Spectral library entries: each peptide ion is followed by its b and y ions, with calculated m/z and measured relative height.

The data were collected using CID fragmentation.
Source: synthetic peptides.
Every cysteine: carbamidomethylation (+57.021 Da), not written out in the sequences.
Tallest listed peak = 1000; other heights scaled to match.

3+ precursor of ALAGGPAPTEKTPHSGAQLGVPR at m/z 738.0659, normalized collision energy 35
{256.166, 18} "b3"
{271.176, 4} "y5++"
{272.172, 55} "y2"
{313.187, 22} "b4"
{335.206, 1} "y6++"
{370.208, 31} "b5"
{371.240, 27} "y3"
{399.235, 13} "y8++"
{428.262, 133} "y4"
{442.751, 21} "y9++"
{467.261, 26} "b6"
{497.272, 11} "b11++"
{511.281, 70} "y10++"
{538.298, 98} "b7"
{541.346, 58} "y5"
{547.796, 24} "b12++"
{559.807, 143} "y11++"
{596.322, 15} "b13++"
{610.331, 32} "y12++"
{635.351, 10} "b8"
{664.852, 211} "b14++"
{669.404, 89} "y6"
{674.378, 133} "y13++"
{708.367, 163} "b15++"
{740.441, 1} "y7"
{772.397, 49} "b17++"
{789.423, 41} "y15++"
{797.463, 164} "y8"
{836.426, 54} "b18++"
{837.950, 919} "y16++"
{865.441, 45} "b10"
{873.468, 72} "y17++"
{884.495, 338} "y9"
{892.968, 46} "b19++"
{921.995, 1000} "y18++"
{950.505, 298} "y19++"
{971.013, 151} "b21++"
{979.016, 515} "y20++"
{993.536, 42} "b11"
{1014.535, 747} "y21++"
{1019.539, 17} "b22++"
{1021.554, 50} "y10"
{1071.077, 1} "y22++"
{1094.584, 89} "b12"
{1118.607, 163} "y11"
{1191.637, 6} "b13"
{1219.654, 40} "y12"
{1328.696, 21} "b14"
{1347.749, 9} "y13"
{1476.792, 5} "y14"
{1543.786, 3} "b17"
{1577.839, 1} "y15"
{1674.892, 1} "y16"
{1745.929, 1} "y17"

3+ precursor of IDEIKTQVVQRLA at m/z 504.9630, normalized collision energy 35
{203.139, 2} "y2"
{229.118, 149} "b2"
{244.153, 7} "y4++"
{293.687, 41} "y5++"
{343.221, 13} "y6++"
{358.161, 54} "b3"
{359.240, 42} "y3"
{407.251, 4} "y7++"
{414.727, 22} "b7++"
{457.775, 38} "y8++"
{464.261, 42} "b8++"
{471.245, 37} "b4"
{487.299, 215} "y4"
{513.795, 5} "b9++"
{521.822, 109} "y9++"
{578.364, 162} "y10++"
{586.367, 146} "y5"
{642.885, 683} "y11++"
{655.875, 31} "b11++"
{685.436, 35} "y6"
{700.388, 1000} "b6"
{700.399, 1000} "y12++"
{712.417, 22} "b12++"
{813.494, 4} "y7"
{828.446, 25} "b7"
{914.542, 10} "y8"
{927.515, 58} "b8"
{1026.583, 3} "b9"
{1042.637, 1} "y9"

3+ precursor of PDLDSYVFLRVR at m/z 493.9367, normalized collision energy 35
{175.119, 14} "y1"
{213.087, 138} "b2"
{272.190, 2} "y4++"
{274.187, 7} "y2"
{326.171, 34} "b3"
{345.724, 21} "y5++"
{395.258, 14} "y6++"
{430.288, 7} "y3"
{441.198, 62} "b4"
{476.790, 32} "y7++"
{520.306, 372} "y8++"
{528.230, 5} "b5"
{543.373, 3} "y4"
{577.819, 381} "y9++"
{603.811, 20} "b10++"
{634.362, 1000} "y10++"
{653.346, 19} "b11++"
{690.441, 9} "y5"
{691.875, 997} "y11++"
{789.509, 3} "y6"
{790.362, 6} "b7"
{937.430, 2} "b8"
{1039.605, 1} "y8"

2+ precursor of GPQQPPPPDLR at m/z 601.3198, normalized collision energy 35
{175.119, 3} "y1"
{283.140, 46} "b3"
{288.203, 118} "y2"
{299.171, 3} "y5++"
{347.698, 11} "y6++"
{396.224, 36} "y7++"
{403.230, 6} "y3"
{411.199, 366} "b4"
{460.253, 6} "y8++"
{500.283, 12} "y4"
{508.251, 45} "b5"
{524.283, 15} "y9++"
{572.809, 12} "y10++"
{597.336, 1} "y5"
{605.304, 1} "b6"
{694.388, 118} "y6"
{702.357, 7} "b7"
{791.441, 1000} "y7"
{799.410, 2} "b8"
{914.437, 143} "b9"
{919.500, 50} "y8"
{1027.521, 6} "b10"
{1047.558, 8} "y9"

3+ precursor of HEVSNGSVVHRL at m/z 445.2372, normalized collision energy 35
{132.102, 193} "y1"
{134.058, 14} "b2++"
{213.135, 134} "y3++"
{227.108, 276} "b4++"
{262.669, 391} "y4++"
{267.109, 170} "b2"
{284.130, 19} "b5++"
{288.203, 189} "y2"
{312.203, 317} "y5++"
{355.719, 190} "y6++"
{356.156, 190} "b7++"
{366.177, 269} "b3"
{425.262, 952} "y3"
{441.251, 5} "y8++"
{453.209, 18} "b4"
{455.225, 34} "b9++"
{484.767, 125} "y9++"
{523.754, 300} "b10++"
{524.330, 1000} "y4"
{534.301, 416} "y10++"
{567.252, 245} "b5"
{598.823, 469} "y11++"
{601.805, 593} "b11++"
{623.399, 230} "y5"
{624.274, 257} "b6"
{710.431, 66} "y6"
{711.306, 261} "b7"
{767.452, 8} "y7"
{810.374, 180} "b8"
{909.442, 38} "b9"

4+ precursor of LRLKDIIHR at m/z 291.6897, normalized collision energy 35
{88.063, 2} "y1++"
{135.600, 7} "b2++"
{156.593, 193} "y2++"
{171.129, 2} "b4+++"
{175.119, 302} "y1"
{180.120, 5} "y4+++"
{192.142, 2} "b3++"
{209.471, 10} "b5+++"
{213.135, 80} "y3++"
{218.462, 8} "y5+++"
{247.166, 12} "b6+++"
{256.189, 53} "b4++"
{269.677, 406} "y4++"
{270.192, 406} "b2"
{284.860, 7} "b7+++"
{298.855, 32} "y7+++"
{312.178, 1000} "y2"
{313.703, 428} "b5++"
{327.190, 222} "y5++"
{330.547, 103} "b8+++"
{350.889, 319} "y8+++"
{370.245, 839} "b6++"
{383.277, 180} "b3"
{391.238, 43} "y6++"
{425.262, 260} "y3"
{447.780, 23} "y7++"
{495.316, 6} "b8++"
{511.371, 59} "b4"
{525.830, 1} "y8++"
{538.346, 8} "y4"
{626.398, 10} "b5"
{653.373, 3} "y5"
{739.482, 2} "b6"

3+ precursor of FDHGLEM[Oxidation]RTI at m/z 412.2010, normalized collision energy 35
{132.102, 77} "y1"
{195.129, 22} "y3++"
{229.095, 6} "b4++"
{233.150, 88} "y2"
{263.103, 94} "b2"
{268.647, 159} "y4++"
{285.637, 86} "b5++"
{333.168, 177} "y5++"
{350.158, 449} "b6++"
{389.251, 375} "y3"
{400.162, 258} "b3"
{418.221, 11} "y7++"
{457.183, 62} "b4"
{486.750, 134} "y8++"
{501.727, 264} "b8++"
{536.286, 1000} "y4"
{544.264, 479} "y9++"
{552.251, 581} "b9++"
{570.267, 380} "b5"
{665.329, 200} "y5"
{699.310, 124} "b6"
{778.413, 3} "y6"
{835.434, 13} "y7"